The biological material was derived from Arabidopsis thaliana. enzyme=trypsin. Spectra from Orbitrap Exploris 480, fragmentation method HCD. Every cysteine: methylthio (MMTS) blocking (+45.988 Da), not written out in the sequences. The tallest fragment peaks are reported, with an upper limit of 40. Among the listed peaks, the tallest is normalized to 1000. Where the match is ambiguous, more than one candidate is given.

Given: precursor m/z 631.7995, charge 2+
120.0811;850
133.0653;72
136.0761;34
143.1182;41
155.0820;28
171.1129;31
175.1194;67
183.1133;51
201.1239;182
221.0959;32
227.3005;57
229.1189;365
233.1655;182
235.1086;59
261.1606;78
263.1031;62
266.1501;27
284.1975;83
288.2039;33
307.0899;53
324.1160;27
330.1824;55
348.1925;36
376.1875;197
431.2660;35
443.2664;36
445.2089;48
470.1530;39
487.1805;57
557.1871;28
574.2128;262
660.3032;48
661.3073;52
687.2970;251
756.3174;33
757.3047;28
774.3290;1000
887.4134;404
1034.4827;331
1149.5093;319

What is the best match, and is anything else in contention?
IDFLSLSYCR (confidence 0.99)

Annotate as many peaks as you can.
y6 774.3290 | Imm-F 120.0811 | y7 887.4134 | b2 229.1189 | y8 1034.4827 | y9 1149.5093 | y4 574.2128 | y5 687.2970 | b3 376.1875 | a2 201.1239 | int. FL-CO 233.1655 | int. FL 261.1606 | y1 175.1194 | int. DF 263.1031 | int. DF-CO 235.1086 | y3 487.1805 | y2-NH3 307.0899 | y3-NH3 470.1530 | a3 348.1925 | Imm-Y 136.0761 | y6-H2O 756.3174 | y4-NH3 557.1871 | y6-NH3 757.3047 | y2 324.1160